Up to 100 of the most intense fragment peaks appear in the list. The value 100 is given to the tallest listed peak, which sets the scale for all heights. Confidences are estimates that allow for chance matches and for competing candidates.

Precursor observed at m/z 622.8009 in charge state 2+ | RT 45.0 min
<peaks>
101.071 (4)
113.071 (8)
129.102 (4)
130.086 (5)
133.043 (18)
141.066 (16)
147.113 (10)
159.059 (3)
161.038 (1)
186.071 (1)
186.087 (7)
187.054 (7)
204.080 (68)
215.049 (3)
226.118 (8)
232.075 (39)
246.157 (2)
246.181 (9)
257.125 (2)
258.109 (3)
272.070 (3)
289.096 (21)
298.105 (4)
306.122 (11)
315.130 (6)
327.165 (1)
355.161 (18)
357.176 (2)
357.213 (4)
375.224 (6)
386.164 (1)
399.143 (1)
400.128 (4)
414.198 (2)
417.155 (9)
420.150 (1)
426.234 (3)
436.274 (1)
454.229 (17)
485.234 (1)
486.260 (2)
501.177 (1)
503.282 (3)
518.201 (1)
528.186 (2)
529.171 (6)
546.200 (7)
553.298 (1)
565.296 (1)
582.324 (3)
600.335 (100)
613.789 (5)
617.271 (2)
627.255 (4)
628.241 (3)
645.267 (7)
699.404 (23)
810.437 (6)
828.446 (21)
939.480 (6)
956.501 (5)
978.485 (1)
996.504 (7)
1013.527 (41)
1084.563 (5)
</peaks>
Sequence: C(cam)AGQEVPQEVK
Probability: 99%
Mods: carbamidomethylation on C1
Molecular formula: C51H85N15O19S
Theoretical neutral mass: 1243.5867 Da
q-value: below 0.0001
Species: Pseudomonas aeruginosa
Observed mass: 1243.587 Da
Order not fixed by the main ion series: none
Annotation: y(1)+ 147.113, y(2)+ 246.181, y(3)+ 375.224, y(4)+ 503.282, y(5)+ 600.335, y(6)+ 699.404, y(7)+ 828.446, y(8)+ 956.501, y(9)+ 1013.527, y(10)+ 1084.563, b(2)+ 232.075, b(3)+ 289.096, b(4)+ 417.155, b(5)+ 546.200, b(6)+ 645.267, y(1)-H2O+ 129.102, y(1)-NH3+ 130.086, y(3)-H2O+ 357.213, y(4)-NH3+ 486.260, y(5)-H2O+ 582.324, y(7)-H2O+ 810.437, y(8)-NH3+ 939.480, y(9)-NH3+ 996.504, b(4)-H2O+ 399.143, b(4)-NH3+ 400.128, b(5)-H2O+ 528.186, b(5)-NH3+ 529.171, b(6)-H2O+ 627.255, b(6)-NH3+ 628.241, a(1)+ 133.043, a(2)+ 204.080, a(5)+ 518.201, a(6)+ 617.271, p-H2O++ 613.789, internal GQ 186.087, internal PQ 226.118, internal AGQ 257.125, internal QE 258.109, internal GQE 315.130, internal PQE 355.161, internal QEV 357.176, internal AGQE 386.164, internal GQEV 414.198, internal QEVP 454.229, imm. Q 101.071

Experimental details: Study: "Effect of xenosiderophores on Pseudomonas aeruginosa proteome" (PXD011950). Derived from Pseudomonas aeruginosa PAO1. Conditions of this sample: strain: PAO1; material: cell lysate; medium: iron-starvation medium. The peptides come from proteins digested with trypsin. The instrument in this experiment was Q Exactive.